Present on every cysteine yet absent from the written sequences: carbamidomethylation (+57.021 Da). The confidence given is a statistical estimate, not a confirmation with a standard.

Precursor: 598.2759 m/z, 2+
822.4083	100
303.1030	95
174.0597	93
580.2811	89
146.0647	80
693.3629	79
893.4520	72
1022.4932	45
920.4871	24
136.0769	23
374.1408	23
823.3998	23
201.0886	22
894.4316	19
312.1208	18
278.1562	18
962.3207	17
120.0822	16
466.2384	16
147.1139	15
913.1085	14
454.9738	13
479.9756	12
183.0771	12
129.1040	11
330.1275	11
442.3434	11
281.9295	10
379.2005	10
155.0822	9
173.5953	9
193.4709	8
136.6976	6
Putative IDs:
#1 (ac)-MEAELNSTMK (99%)
Mods: acetylation on the N-terminus; Monoisotopic mass: 1194.5261 Da; Error: +9.3 ppm; Share of listed intensity explained: 76%; Backbone bonds with an ion: 9 of 9; From protein: E2F-associated phosphoprotein (EAPP, Q56P03); Protein positions: 65-74; Neutral mass: 1194.537 Da; Stretches of unproven order: none
Annotated peaks:
822.4083	100 y7
303.1030	95 b2
174.0597	93 b1
580.2811	89 y5
146.0647	80 a1
693.3629	79 y6
893.4520	72 y8
1022.4932	45 y9
920.4871	24 ?
136.0769	23 ?
374.1408	23 b3
823.3998	23 ?
201.0886	22 internal-EA
894.4316	19 ?
312.1208	18 ?
278.1562	18 y2
962.3207	17 ?
120.0822	16 ?
466.2384	16 y4
147.1139	15 y1
913.1085	14 ?
454.9738	13 ?
479.9756	12 ?
183.0771	12 internal-EA-H2O
129.1040	11 y1-H2O
330.1275	11 ?
442.3434	11 ?
281.9295	10 ?
379.2005	10 y3
155.0822	9 ?
173.5953	9 ?
193.4709	8 ?
136.6976	6 ?

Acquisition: The biological source of the sample is Homo sapiens. Fragment ions were generated by HCD.